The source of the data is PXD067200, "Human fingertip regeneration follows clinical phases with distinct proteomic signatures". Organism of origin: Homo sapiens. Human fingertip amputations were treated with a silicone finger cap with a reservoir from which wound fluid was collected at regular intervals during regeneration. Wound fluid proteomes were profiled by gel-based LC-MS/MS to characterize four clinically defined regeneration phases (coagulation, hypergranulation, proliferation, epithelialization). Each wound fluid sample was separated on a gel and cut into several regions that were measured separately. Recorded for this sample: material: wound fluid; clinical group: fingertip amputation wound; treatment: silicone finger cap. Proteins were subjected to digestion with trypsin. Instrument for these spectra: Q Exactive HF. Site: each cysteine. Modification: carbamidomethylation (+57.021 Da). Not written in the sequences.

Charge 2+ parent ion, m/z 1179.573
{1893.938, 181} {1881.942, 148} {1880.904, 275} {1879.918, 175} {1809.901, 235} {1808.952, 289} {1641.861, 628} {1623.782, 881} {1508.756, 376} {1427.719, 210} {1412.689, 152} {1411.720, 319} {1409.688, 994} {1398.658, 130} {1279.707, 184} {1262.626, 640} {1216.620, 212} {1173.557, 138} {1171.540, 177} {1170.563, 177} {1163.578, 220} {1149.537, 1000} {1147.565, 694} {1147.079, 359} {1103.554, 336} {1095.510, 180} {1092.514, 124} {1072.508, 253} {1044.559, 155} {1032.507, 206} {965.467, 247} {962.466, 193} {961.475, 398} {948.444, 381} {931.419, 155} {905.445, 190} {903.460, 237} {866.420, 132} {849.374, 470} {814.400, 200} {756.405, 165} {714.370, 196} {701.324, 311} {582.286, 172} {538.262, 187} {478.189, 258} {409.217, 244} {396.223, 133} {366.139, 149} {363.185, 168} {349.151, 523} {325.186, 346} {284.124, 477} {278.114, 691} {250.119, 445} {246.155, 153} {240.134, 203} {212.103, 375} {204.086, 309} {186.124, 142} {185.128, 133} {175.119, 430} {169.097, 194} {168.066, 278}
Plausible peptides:
- NYAEAK[Trimethyl]DVFLGM[Oxidation]FLYEYAR: moderate, 80%
- anything else: very weak, 20%
Observed mass: 2357.131 Da
Ions assigned: 175.12 y1, 246.16 y2, 409.22 y3, 538.26 y4, 701.32 y5, 814.40 y6, 961.48 y7, 1809.90 y14, 278.11 b2, 349.15 b3, 478.19 b4, 1092.51 b18^2+, 1032.51 y17-NH3^2+, 250.12 a2, 1170.56 parent-H2O^2+